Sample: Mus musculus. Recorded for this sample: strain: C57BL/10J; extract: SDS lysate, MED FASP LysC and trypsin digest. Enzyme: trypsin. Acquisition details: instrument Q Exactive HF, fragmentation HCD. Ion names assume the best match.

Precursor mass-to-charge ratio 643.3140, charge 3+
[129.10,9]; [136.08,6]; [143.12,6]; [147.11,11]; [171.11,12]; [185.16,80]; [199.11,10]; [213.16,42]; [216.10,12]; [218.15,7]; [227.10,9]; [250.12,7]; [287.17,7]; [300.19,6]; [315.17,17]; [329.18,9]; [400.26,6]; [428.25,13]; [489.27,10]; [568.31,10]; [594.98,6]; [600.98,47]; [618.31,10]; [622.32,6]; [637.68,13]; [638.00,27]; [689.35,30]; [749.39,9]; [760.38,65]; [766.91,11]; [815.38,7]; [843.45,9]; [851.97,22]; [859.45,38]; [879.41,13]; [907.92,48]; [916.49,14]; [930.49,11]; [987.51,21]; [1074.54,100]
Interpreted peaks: 907.92 (y18++) | 879.41 (y17++) | 171.11 (b2+) | 147.11 (y1+) | 129.10 (y1-H2O+) | 749.39 (y7+) | 250.12 (y2+) | 815.38 (y15++) | 136.08 (imm. Y) | 143.12 (a2+)
ID: IGGASSRGENSYGLETVCK
Conf.: strong, 90%
Mods: none; Molecular formula: C79H130N24O30S; Monoisotopic mass: 1926.9105 Da; Precursor mass error: +5.0 ppm; Backbone bonds with an ion: 6 of 18; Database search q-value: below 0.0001; Observed mass: 1926.920 Da; Order taken from the database: G3-A4, S5-Y12, G13-V17
Likely interfering peptide: VLSGAVAAEAAEAK (2+), giving 213.16 (b2+) | 218.15 (y2+) | 300.19 (b3+) | 428.25 (b5+) | 489.27 (y5+) | 618.31 (y6+) | 689.35 (y7+) | 760.38 (y8+) | 859.45 (y9+) | 930.49 (y10+) | 987.51 (y11+) | 1074.54 (y12+)